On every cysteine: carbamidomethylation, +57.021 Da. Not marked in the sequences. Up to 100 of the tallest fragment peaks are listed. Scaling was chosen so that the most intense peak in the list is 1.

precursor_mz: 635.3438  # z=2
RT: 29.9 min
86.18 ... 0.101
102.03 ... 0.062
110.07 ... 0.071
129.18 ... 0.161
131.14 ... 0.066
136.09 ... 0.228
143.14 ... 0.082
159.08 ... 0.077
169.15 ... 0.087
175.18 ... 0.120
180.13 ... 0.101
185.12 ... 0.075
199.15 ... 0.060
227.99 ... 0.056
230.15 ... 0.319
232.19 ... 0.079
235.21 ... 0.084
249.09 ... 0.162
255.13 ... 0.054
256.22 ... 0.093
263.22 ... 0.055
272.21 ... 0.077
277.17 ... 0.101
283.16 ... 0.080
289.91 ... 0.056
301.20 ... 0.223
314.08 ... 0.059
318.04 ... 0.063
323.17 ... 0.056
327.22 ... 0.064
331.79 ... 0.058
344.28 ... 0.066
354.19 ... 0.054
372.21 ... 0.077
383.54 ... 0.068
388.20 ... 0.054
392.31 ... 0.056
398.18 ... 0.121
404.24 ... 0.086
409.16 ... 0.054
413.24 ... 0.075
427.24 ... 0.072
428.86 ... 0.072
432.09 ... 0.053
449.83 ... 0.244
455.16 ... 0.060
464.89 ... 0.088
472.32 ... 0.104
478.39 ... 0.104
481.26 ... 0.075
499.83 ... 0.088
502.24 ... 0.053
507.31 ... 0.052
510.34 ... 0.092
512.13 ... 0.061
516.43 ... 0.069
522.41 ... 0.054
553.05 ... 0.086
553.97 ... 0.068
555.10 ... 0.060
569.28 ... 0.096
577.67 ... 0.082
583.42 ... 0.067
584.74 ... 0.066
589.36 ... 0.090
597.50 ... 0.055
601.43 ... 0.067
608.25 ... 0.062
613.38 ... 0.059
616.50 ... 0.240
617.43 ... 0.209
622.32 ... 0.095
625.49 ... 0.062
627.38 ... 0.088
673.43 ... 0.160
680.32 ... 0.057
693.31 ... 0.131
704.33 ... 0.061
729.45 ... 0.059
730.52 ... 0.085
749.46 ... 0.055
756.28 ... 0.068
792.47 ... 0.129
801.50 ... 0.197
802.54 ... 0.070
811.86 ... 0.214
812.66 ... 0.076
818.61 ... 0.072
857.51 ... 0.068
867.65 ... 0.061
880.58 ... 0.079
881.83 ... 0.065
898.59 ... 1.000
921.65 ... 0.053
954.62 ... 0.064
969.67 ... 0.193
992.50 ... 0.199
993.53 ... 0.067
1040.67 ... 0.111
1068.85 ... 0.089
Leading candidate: SAAAAPTVETVPR
Confidence: 99%
Also possible: none in contention
Modified residues: none
Chemical formula: C54H92N16O19
Precursor mass error: +0.5 ppm
Backbone bonds with an ion: 9 of 12
Protein match: Dense granule protein GRA15 (GRA15, A0A125YGQ9)
Residues: 245-257
Species: Toxoplasma gondii
Precursor neutral mass: 1268.673 Da
Residues the ladder does not order: S1-A2, T7-V8, T10-V11
Fragment ions: 131.14 a2; 159.08 b2; 175.18 y1; 230.15 b3; 272.21 y2; 283.16 b4-H2O; 301.20 b4; 344.28 a5; 372.21 b5; 449.83 y8++; 472.32 y4; 601.43 y5; 801.50 y7; 802.54 y7 iso1; 880.58 y8-H2O; 898.59 y8; 969.67 y9; 1040.67 y10

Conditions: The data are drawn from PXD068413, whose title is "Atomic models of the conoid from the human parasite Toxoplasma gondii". The sample was prepared from Toxoplasma gondii. Proteins were subjected to digestion with trypsin. The data come from Orbitrap Eclipse. Expect fragment mass errors of up to 0.5 m/z.